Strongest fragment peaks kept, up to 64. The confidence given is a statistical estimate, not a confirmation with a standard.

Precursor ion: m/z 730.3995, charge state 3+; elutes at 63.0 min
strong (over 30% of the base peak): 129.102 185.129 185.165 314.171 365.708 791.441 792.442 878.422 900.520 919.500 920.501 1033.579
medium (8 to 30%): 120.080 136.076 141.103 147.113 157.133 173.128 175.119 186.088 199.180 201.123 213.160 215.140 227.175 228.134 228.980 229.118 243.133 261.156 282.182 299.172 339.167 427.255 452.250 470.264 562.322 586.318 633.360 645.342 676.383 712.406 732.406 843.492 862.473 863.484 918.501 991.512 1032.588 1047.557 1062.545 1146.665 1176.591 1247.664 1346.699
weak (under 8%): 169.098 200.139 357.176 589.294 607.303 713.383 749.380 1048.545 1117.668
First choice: KSQLEYELANLGIPASTLNK [99%]
Modified residues: none
Elemental formula: C97H161N25O32
Theoretical neutral mass: 2188.1739 Da
Intensity explained: 36%
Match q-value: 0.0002
Order not shown by the fragments: K1-E5, S16-L18
Matched peaks:
int ELA: 314.171
y9: 900.520
y7++: 365.708
y1-H2O: 129.102
b7: 878.422
b10: 1176.591
b8: 991.512
immonium Y: 136.076
b9: 1062.545
b12: 1346.699
y5: 562.322
y1: 147.113
y7-H2O: 712.406
y2: 261.156
y8: 843.492
b11++: 645.342
int IPA: 282.182
b5: 586.318
y6: 633.360
int PASTL: 470.264
int LAN: 299.172
b6: 749.380
y7-NH3: 713.383
int PAST: 357.176

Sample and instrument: Recorded for this sample: organism: Metallosphaera javensis and Candidatus Micrarchaeota ARM-1; material: whole cells; treatment: co-culture with symbiont ARM-1. Enzymatic digestion was performed using trypsin. Acquisition: HCD on Orbitrap Exploris 480.